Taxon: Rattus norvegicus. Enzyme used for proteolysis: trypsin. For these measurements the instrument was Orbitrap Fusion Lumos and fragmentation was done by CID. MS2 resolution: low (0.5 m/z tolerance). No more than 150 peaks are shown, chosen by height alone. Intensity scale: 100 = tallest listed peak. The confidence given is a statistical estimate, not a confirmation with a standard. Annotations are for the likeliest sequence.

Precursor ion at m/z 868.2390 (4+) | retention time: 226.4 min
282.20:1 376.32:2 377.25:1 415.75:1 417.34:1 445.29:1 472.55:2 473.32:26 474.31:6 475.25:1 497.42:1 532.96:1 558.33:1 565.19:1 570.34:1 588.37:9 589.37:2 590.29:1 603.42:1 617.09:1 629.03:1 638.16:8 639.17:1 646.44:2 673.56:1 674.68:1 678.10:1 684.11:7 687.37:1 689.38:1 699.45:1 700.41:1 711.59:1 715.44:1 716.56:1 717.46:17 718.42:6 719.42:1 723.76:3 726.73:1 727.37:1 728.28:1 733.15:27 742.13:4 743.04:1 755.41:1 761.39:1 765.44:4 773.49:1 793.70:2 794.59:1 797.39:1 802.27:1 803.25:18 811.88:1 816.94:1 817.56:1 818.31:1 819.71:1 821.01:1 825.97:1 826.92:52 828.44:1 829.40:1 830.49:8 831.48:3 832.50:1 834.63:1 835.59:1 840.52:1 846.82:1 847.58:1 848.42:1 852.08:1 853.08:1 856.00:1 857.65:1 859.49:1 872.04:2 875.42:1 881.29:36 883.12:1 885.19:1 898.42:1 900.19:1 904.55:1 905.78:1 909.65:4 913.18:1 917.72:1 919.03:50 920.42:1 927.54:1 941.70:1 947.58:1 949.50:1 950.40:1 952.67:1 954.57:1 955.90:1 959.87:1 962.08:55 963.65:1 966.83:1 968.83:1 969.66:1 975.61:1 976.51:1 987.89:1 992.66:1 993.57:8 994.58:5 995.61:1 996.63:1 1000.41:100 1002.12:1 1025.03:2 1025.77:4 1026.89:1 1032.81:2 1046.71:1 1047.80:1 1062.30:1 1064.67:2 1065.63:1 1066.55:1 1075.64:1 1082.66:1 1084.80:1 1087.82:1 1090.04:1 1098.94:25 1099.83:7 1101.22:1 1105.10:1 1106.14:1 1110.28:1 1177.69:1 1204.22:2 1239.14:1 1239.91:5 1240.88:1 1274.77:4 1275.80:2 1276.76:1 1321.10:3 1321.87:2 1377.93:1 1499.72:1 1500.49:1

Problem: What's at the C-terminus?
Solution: That is lysine (K).

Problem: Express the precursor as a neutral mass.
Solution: It comes to 3468.927 Da, via (m/z − 1.00728) × 4.

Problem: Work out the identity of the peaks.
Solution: 376.32 is y1 | 377.25 is y1+i | 473.32 is y2 | 474.31 is y2+i | 588.37 is y3 | 638.16 is y9²⁺ | 717.46 is y4 | 718.42 is y4+i | 733.15 is b15³⁺ or b9-H2O²⁺ | 742.13 is b9²⁺ | 803.25 is b17³⁺ | 826.92 is b18³⁺ | 830.49 is y5 | 831.48 is y5+i | 881.29 is b19³⁺ or y13-NH3²⁺ | 993.57 is y6 | 1025.03 is b14²⁺ | 1064.67 is y7 | 1065.63 is y7+i | 1098.94 is b15²⁺ | 1274.77 is y9 | 1275.80 is y9+i

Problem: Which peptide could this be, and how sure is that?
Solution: [+229.1629]-VVSMDK[+229.1629]NLHPLNELFPLAYIEDPK[+229.1629], very strong

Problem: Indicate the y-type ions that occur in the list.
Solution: y1, y2, y3, y4, y5, y6, y7 and y9.

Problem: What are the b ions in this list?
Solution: b9, b14, b15, b17 and b18.

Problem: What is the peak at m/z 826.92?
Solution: For m/z 826.92, the assignment is b18³⁺: the first 18 residues (VVSMDKNLHPLNELFPLA), charge 3+.